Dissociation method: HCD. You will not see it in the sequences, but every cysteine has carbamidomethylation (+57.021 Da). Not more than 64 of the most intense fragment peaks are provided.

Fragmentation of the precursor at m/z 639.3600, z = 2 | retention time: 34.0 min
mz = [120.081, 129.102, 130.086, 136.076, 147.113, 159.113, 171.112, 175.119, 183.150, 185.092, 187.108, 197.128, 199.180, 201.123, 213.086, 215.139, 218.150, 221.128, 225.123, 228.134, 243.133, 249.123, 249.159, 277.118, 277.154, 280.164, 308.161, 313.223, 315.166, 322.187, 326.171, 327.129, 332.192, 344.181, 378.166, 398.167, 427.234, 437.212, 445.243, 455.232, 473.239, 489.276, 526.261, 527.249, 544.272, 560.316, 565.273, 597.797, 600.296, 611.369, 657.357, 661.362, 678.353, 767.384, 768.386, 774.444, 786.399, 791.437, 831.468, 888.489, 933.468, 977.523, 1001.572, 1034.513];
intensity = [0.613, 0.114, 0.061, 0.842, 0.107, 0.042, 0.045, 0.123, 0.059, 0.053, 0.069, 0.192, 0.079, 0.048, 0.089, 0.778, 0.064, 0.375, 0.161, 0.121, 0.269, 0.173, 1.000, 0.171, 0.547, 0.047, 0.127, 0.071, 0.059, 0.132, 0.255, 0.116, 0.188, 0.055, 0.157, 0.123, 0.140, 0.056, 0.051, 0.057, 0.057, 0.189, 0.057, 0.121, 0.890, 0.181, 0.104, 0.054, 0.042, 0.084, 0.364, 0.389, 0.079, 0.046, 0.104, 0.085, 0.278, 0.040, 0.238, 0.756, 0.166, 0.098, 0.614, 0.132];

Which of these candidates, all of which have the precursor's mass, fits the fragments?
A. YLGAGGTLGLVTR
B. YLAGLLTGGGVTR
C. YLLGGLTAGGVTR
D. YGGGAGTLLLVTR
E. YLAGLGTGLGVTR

Best fit: C
The b and y ion matches total 3 for A, 4 for B, 9 for C, 1 for D and 3 for E.

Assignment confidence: 0.90
Matched peaks: 175.119 y1, 489.276 y5, 560.316 y6, 661.362 y7, 774.444 y8, 831.468 y9, 888.489 y10, 1001.572 y11, 277.154 b2, 249.159 a2, 228.134 int LGG, 315.166 int GGVT, 136.076 imm Y
Probable second peptide in the scan: EITFELPDNAK/2 at m/z 638.83, with 147.113 y1, 218.150 y2, 243.133 b2, 332.192 y3, 344.181 b3, 544.272 y5, 657.357 y6, 786.399 y7, 933.468 y8, 1034.513 y9